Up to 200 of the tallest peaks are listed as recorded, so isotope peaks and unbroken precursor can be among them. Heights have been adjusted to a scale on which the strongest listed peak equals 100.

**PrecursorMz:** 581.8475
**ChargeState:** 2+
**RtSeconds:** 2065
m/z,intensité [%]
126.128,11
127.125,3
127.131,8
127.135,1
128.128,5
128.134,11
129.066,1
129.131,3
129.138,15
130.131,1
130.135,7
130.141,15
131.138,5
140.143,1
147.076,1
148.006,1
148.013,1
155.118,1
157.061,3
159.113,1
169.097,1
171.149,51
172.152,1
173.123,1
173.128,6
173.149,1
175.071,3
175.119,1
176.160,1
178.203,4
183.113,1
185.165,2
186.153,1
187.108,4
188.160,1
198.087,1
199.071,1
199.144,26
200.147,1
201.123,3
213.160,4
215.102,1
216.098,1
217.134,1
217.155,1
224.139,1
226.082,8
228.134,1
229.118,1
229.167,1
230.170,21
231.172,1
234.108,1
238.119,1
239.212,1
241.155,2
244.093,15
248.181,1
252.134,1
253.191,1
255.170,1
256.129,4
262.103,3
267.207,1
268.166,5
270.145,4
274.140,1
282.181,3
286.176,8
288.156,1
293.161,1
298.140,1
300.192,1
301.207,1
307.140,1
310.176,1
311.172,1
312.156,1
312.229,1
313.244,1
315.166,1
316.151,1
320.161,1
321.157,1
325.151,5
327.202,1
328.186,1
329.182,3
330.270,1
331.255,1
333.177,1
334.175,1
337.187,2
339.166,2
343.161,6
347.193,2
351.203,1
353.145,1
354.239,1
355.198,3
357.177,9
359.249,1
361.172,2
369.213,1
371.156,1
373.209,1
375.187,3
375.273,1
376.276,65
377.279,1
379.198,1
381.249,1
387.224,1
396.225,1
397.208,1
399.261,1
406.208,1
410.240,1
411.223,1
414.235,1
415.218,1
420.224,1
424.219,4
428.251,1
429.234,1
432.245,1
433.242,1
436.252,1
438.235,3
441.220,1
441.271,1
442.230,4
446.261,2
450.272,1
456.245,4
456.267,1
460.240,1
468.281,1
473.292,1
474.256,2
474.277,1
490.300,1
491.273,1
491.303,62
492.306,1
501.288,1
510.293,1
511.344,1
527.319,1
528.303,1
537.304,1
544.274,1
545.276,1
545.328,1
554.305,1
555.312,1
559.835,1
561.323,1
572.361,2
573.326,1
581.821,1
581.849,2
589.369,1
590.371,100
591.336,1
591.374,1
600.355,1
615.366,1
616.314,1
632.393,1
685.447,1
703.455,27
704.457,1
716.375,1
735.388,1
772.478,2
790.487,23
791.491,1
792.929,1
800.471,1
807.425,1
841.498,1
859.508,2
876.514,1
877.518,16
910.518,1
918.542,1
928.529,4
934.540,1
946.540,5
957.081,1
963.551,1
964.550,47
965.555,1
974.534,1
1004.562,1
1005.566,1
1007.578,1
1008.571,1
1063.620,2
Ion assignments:
  126.128 reporter ion
  127.125 reporter ion
  127.131 reporter ion
  127.135 reporter ion
  128.128 reporter ion
  128.134 reporter ion
  129.131 reporter ion
  129.138 reporter ion
  130.131 reporter ion
  130.135 reporter ion
  130.141 reporter ion
  131.138 reporter ion
  147.076 internal SS-CO
  157.061 internal SS-H2O
  159.113 internal VS-CO
  169.097 internal VS-H2O
  171.149 a2
  172.152 a2 M+1
  173.128 internal SI-CO
  175.071 internal SS
  183.113 internal SI-H2O
  185.165 internal IV-CO
  187.108 internal VS
  199.144 b2
  200.147 b2 M+1
  201.123 internal SI
  213.160 internal IV
  215.102 internal VD
  230.170 whole tag
  231.172 whole tag M+1
  244.093 internal SSS-H2O
  256.129 internal VSS-H2O
  262.103 internal SSS
  268.166 b3-H2O
  270.145 internal SSI-H2O
  274.140 internal VSS
  282.181 internal SIV-H2O
  286.176 b3
  288.156 internal SSI
  300.192 internal SIV
  328.186 internal IVD
  355.198 b4-H2O
  359.249 y1-NH3
  361.172 internal VSSS
  373.209 b4
  375.187 internal SSSI
  376.276 y1
  377.279 y1 M+1
  387.224 internal SSIV
  415.218 internal SIVD
  432.245 a5
  442.230 b5-H2O
  460.240 b5
  473.292 y2-H2O
  474.277 y2-NH3
  491.303 y2
  492.306 y2 M+1
  545.328 a6
  555.312 b6-H2O
  572.361 y3-H2O
  573.326 b6
  581.849 precursor^2+
  590.371 y3
  591.374 y3 M+1
  685.447 y4-H2O
  703.455 y4
  704.457 y4 M+1
  772.478 y5-H2O
  790.487 y5
  791.491 y5 M+1
  859.508 y6-H2O
  877.518 y6
  946.540 y7-H2O
  964.550 y7
  965.555 y7 M+1
  1063.620 y8
Likeliest peptide: VVSSSIVDK(tmt) (confident)
Mods: a TMT 6/10/11-plex tag on K9
Chemical formula: C48[13C]4H92N11[15N]O17
Precursor mass error: -0.3 ppm
Share of listed intensity explained: 83%
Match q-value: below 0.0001
Protein match: 26S proteasome regulatory subunit 10B (Psmc6, P62334)
Species: Mus musculus
Order not shown by the fragments: none

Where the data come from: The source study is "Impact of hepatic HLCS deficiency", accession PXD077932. Sample origin: Mus musculus. Peptides were produced with trypsin as the protease. These are HCD spectra acquired on Orbitrap Fusion Lumos.